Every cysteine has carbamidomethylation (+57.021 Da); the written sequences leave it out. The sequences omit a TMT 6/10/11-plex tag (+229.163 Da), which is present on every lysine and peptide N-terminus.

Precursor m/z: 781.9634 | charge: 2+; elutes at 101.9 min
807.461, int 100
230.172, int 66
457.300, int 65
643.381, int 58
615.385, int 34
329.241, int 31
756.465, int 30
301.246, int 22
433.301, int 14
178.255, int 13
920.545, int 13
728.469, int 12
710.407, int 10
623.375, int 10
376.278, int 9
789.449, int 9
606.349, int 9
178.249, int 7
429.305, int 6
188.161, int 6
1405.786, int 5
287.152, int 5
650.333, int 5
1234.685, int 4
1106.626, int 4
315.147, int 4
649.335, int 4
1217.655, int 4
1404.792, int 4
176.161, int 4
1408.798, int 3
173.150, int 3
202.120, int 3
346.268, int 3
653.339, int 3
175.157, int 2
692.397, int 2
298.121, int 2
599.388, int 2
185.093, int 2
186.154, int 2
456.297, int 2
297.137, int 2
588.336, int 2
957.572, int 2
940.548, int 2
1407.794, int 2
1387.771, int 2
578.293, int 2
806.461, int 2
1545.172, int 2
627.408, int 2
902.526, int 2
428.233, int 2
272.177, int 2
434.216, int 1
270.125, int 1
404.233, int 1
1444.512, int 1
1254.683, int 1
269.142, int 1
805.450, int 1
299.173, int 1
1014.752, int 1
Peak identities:
y1+ +K 376.278
y2+ +G 433.301
y3+ +W[Trp->Kynurenin] 623.375
y4+ +S 710.407
y5+ +P 807.461
y5++ 404.233
y6+ +I 920.545
y7+ +W 1106.626
y8+ +Q 1234.685
b1+ +V 329.241
b2+ +Q 457.300
b3+ +W 643.381
b4+ +I 756.465
b6+ +PS 940.548
y3-NH3+ 606.349
y4-H2O+ 692.397
y5-H2O+ 789.449
y6-H2O+ 902.526
y8-NH3+ 1217.655
a1+ 301.246
a2+ 429.305
a3+ 615.385
a4+ 728.469
internal PS 185.093
internal QW-CO 287.152
internal QW 315.147
internal QWI 428.233
intact tag 230.172
Candidate peptides:
1. VQWIPSW[Trp->Kynurenin]GK | very likely, 90%
Mods: oxidation to kynurenine on W7 | Monoisotopic mass: 1561.9022 Da | Error: +6.4 ppm | Bond coverage: 8 of 8 | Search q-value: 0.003 | Species: Desulfitobacterium hafniense | Precursor neutral mass: 1561.912 Da

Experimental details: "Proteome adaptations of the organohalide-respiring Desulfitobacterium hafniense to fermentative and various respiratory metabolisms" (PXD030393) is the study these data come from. This sample is of Desulfitobacterium hafniense DCB-2 origin. The peptides result from digestion with trypsin. Precursors were fragmented using HCD; instrument: Orbitrap Fusion Lumos.